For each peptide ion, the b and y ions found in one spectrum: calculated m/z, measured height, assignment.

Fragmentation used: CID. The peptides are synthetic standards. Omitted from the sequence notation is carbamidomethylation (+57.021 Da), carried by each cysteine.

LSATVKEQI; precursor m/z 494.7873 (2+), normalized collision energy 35
[788.451, 100](y7) [429.240, 70](b8^2+) [616.366, 55](y5) [517.298, 51](y4) [717.414, 48](y6) [857.473, 43](b8) [472.277, 43](b5) [201.123, 39](b2)
[373.208, 30](b4) [875.483, 22](y8) [394.729, 14](y7^2+) [729.414, 11](b7) [438.245, 10](y8^2+) [260.160, 5](y2) [389.203, 5](y3) [272.160, 5](b3)
[359.211, 5](y6^2+) [600.372, 4](b6) [365.211, 1](b7^2+) [259.153, 1](y4^2+) [308.687, 1](y5^2+)

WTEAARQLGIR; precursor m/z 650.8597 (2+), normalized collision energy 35
[442.775, 100](y8^2+) [1126.600, 52](b10) [586.367, 32](y5) [1013.516, 18](b9) [1013.585, 18](y9) [458.309, 15](y4) [715.352, 15](b6) [507.262, 14](b9^2+)
[507.296, 14](y9^2+) [956.495, 14](b8) [345.224, 12](y3) [288.134, 10](b2) [288.203, 10](y2) [843.411, 9](b7) [557.820, 9](y10^2+) [371.738, 4](y6^2+)
[742.468, 4](y6) [563.804, 3](b10^2+) [407.256, 3](y7^2+) [488.214, 3](b4) [884.542, 2](y8) [417.177, 2](b3) [813.505, 2](y7) [559.251, 2](b5)
[478.751, 1](b8^2+) [358.180, 1](b6^2+) [422.209, 1](b7^2+) [1114.633, 1](y10)

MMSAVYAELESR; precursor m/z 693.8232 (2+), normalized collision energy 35
[867.421, 100](y7) [1124.558, 41](y10) [704.357, 36](y6) [504.278, 28](y4) [966.489, 28](y8) [633.320, 27](y5) [520.226, 25](b5) [1125.495, 17](b10)
[883.369, 15](b8) [391.194, 14](y3) [683.289, 12](b6) [754.326, 11](b7) [1037.526, 10](y9) [996.453, 10](b9) [262.151, 9](y2) [263.088, 8](b2)
[421.157, 5](b4) [350.120, 4](b3) [562.783, 3](y10^2+) [628.303, 3](y11^2+) [1212.527, 3](b11) [1255.599, 2](y11) [483.748, 1](y8^2+) [434.214, 1](y7^2+)

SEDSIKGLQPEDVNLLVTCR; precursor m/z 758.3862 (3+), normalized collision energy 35
[658.337, 100](y11^2+) [958.484, 80](b9) [535.266, 76](y4) [813.404, 75](b15^2+) [648.350, 72](y5) [436.197, 52](y3) [869.947, 50](b16^2+) [919.481, 41](b17^2+)
[875.477, 30](y7) [699.841, 22](b13^2+) [650.307, 20](b12^2+) [970.005, 19](b18^2+) [871.467, 19](y15^2+) [830.425, 17](b8) [1029.038, 16](y18^2+) [722.367, 12](y12^2+)
[335.150, 9](y2) [1089.572, 9](y9) [1315.667, 8](y11) [928.009, 8](y16^2+) [660.320, 7](b6) [807.419, 6](y14^2+) [974.545, 5](y8) [532.225, 5](b5)
[971.525, 5](y17^2+) [528.272, 4](b10^2+) [1050.020, 4](b19^2+) [717.341, 4](b7) [1299.606, 4](b12) [479.746, 3](b9^2+) [592.793, 3](b11^2+) [1184.579, 3](b11)
[419.141, 3](b4) [1398.675, 2](b13) [381.221, 2](y6^2+) [609.811, 2](y10^2+) [1218.615, 2](y10) [438.242, 2](y7^2+) [778.909, 1](y13^2+) [359.174, 1](b7^2+)
[1055.537, 1](b10) [332.109, 1](b3) [1512.718, 1](b14) [545.290, 1](y9^2+) [217.082, 1](b2) [268.136, 1](y4^2+) [761.434, 1](y6) [1093.560, 1](y19^2+)

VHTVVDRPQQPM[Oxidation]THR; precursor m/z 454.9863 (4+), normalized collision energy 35
[690.844, 100](y11^2+) [329.160, 64](y5^2+) [527.604, 55](y13^3+) [237.135, 49](b2) [580.812, 41](b10^2+) [413.226, 29](y3) [657.314, 22](y5) [641.309, 20](y10^2+)
[516.783, 18](b9^2+) [573.290, 17](y14^3+) [493.921, 14](y12^3+) [437.251, 10](b4) [560.261, 8](y4) [312.178, 7](y2) [427.875, 7](y10^3+) [389.533, 6](y9^3+)
[505.745, 6](y8^2+) [338.182, 6](b3) [387.544, 5](b10^3+) [548.275, 5](b14^3+) [175.119, 5](y1) [404.227, 4](b7^2+) [583.796, 4](y9^2+) [740.378, 4](y12^2+)
[629.339, 4](b11^2+) [536.319, 3](b5) [460.898, 3](y11^3+) [344.858, 3](b9^3+) [502.589, 3](b13^3+) [651.346, 2](b6) [207.116, 2](y3^2+) [393.190, 1](y6^2+)
[326.177, 1](b6^2+) [337.499, 1](y8^3+) [807.447, 1](b7) [268.663, 1](b5^2+) [753.380, 1](b13^2+) [702.856, 1](b12^2+) [305.148, 1](y7^3+) [156.593, 1](y2^2+)
[280.634, 1](y4^2+) [302.171, 1](b8^3+) [790.902, 1](y13^2+) [219.129, 1](b4^2+) [219.776, 1](y5^3+) [785.372, 1](y6) [169.595, 1](b3^2+) [262.462, 1](y6^3+)
[187.425, 1](y4^3+) [269.821, 1](b7^3+) [1032.558, 1](b9) [1160.617, 1](b10) [913.431, 1](y7) [1010.484, 1](y8)

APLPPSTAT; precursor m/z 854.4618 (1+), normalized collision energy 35
[573.288, 100](y6) [735.404, 13](b8) [664.366, 8](b7) [686.372, 6](y7) [476.235, 3](y5) [476.287, 3](b5) [563.319, 2](b6) [282.181, 1](b3)
[783.425, 1](y8) [379.182, 1](y4) [379.234, 1](b4)

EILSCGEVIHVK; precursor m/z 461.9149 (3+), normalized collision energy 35
[514.763, 100](y9^2+) [571.305, 32](y10^2+) [391.232, 8](y7^2+) [471.247, 8](y8^2+) [298.200, 1](y5^2+) [595.393, 1](y5) [243.134, 1](b2) [496.324, 1](y4)
[362.721, 1](y6^2+) [383.240, 1](y3) [627.847, 1](y11^2+) [619.316, 1](b11^2+) [246.181, 1](y2) [781.457, 1](y7) [724.435, 1](y6) [147.113, 1](y1)
[192.124, 1](y3^2+) [789.345, 1](b7) [356.218, 1](b3) [660.302, 1](b6) [248.666, 1](y4^2+) [941.487, 1](y8) [603.281, 1](b5)

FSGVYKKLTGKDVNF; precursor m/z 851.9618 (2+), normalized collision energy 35
[769.422, 100](b14^2+) [712.401, 85](b13^2+) [778.428, 34](y14^2+) [1021.568, 25](y9) [605.353, 22](b11^2+) [679.341, 22](y6) [1024.583, 19](b9) [780.389, 19](y7)
[734.912, 18](y13^2+) [662.867, 17](b12^2+) [923.535, 17](b8) [1209.699, 15](b11) [810.451, 14](b7) [893.473, 14](y8) [1324.726, 13](b12) [1149.663, 12](y10)
[1312.726, 11](y11) [656.867, 10](y11^2+) [554.261, 8](b5) [1081.604, 7](b10) [292.129, 6](b3) [1423.794, 6](b13) [622.320, 6](y5) [682.356, 6](b6)
[391.198, 5](b4) [706.401, 3](y12^2+) [280.129, 3](y2) [379.198, 3](y3) [494.225, 1](y4) [511.287, 1](y9^2+) [541.306, 1](b10^2+) [575.335, 1](y10^2+)
[1468.816, 1](y13) [1411.794, 1](y12) [462.271, 1](b8^2+) [1537.837, 1](b14)

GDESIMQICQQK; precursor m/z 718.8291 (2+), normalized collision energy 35
[935.444, 100](y7) [563.261, 89](y4) [804.403, 51](y6) [676.345, 48](y5) [874.398, 46](b8) [633.255, 24](b6) [1034.428, 20](b9) [502.214, 15](b5)
[1290.545, 15](b11) [761.313, 15](b7) [403.230, 12](y3) [1048.528, 11](y8) [1162.487, 10](b10) [1135.560, 8](y9) [568.284, 5](y9^2+) [275.171, 4](y2)
[389.130, 4](b4) [468.225, 4](y7^2+) [302.098, 3](b3) [690.318, 2](y11^2+) [524.768, 1](y8^2+) [1264.602, 1](y10)

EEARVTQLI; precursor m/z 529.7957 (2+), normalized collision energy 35
[464.248, 100](b8^2+) [814.405, 25](b7) [245.186, 22](y2) [927.489, 11](b8) [407.706, 11](b7^2+) [373.245, 8](y3) [686.347, 8](b6) [474.292, 7](y4)
[585.299, 4](b5) [800.499, 4](y7) [486.231, 3](b4) [573.361, 3](y5) [729.462, 2](y6) [259.092, 1](b2) [465.274, 1](y8^2+) [929.541, 1](y8)
[400.753, 1](y7^2+) [365.235, 1](y6^2+) [330.130, 1](b3)

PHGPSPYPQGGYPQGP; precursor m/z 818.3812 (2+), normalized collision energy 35
[1238.559, 100](b12) [732.339, 48](b14^2+) [760.849, 48](b15^2+) [736.341, 42](b7) [900.421, 42](y9) [398.203, 33](y4) [961.453, 15](b9) [1160.537, 9](y11)
[1075.496, 9](b11) [1018.474, 8](b10) [619.783, 6](b12^2+) [1401.643, 5](y14) [561.267, 4](y5) [476.225, 4](b5) [668.309, 4](b13^2+) [769.855, 3](y15^2+)
[675.310, 3](y7) [1335.612, 2](b13) [1463.670, 1](b14) [833.394, 1](b8) [803.368, 1](y8) [389.193, 1](b4) [618.288, 1](y6) [235.119, 1](b2)
[1063.484, 1](y10) [573.278, 1](b6) [1344.622, 1](y13) [301.151, 1](y3) [538.251, 1](b11^2+) [1520.692, 1](b15) [292.140, 1](b3) [1247.569, 1](y12)
[1538.702, 1](y15) [509.741, 1](b10^2+) [417.201, 1](b8^2+) [481.230, 1](b9^2+)

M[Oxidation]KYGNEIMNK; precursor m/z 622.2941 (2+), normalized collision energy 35
[968.451, 100](y8) [805.387, 66](y7) [439.201, 25](b3) [392.196, 20](y3) [276.138, 20](b2) [852.392, 18](b7) [983.432, 17](b8) [505.280, 17](y4)
[261.156, 13](y2) [1097.475, 12](b9) [496.222, 11](b4) [739.308, 11](b6) [748.366, 7](y6) [548.776, 6](y9^2+) [634.323, 5](y5) [549.241, 5](b9^2+)
[610.265, 3](b5) [1096.546, 3](y9) [426.700, 2](b7^2+) [484.729, 2](y8^2+) [492.220, 1](b8^2+) [403.197, 1](y7^2+) [370.158, 1](b6^2+) [305.636, 1](b5^2+)